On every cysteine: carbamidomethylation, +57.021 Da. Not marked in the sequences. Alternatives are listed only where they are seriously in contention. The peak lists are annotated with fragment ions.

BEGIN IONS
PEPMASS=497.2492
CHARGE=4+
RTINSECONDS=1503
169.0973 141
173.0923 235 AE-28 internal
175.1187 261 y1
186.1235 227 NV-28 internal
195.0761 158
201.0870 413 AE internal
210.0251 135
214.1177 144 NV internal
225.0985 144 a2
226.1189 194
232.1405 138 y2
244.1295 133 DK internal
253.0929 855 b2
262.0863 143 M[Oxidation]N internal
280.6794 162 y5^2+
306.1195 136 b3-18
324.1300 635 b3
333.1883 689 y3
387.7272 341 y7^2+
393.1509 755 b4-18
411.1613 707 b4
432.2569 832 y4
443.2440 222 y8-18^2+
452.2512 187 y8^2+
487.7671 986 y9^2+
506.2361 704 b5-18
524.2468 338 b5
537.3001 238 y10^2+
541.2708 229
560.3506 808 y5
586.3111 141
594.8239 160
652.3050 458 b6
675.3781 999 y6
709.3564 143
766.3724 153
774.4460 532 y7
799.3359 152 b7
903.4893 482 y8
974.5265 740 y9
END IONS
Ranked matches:
#1 DHASIQM[Oxidation]NVAEVDKVTGR [99%]
PTMs: oxidation on M7 | Elemental formula: C81H136N26O30S | Theoretical neutral mass: 1984.9636 Da | Precursor error: +2.0 ppm | Bond coverage: 16 of 17 | From protein: Small ribosomal subunit protein eS21 (RPS21, P63220) | Precursor neutral mass: 1984.968 Da

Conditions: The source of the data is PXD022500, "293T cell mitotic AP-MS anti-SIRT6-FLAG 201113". Source organism: Homo sapiens. Sample details: strain: HEK293T; material: cells; treatment: paclitaxel (mitotic arrest); time: mitosis; medium: DMEM with 10% fetal bovine serum; extract: anti-FLAG immunoprecipitation, in-gel digest. The sample was digested using trypsin. The instrument in this experiment was Q Exactive HF; ions were fragmented by HCD.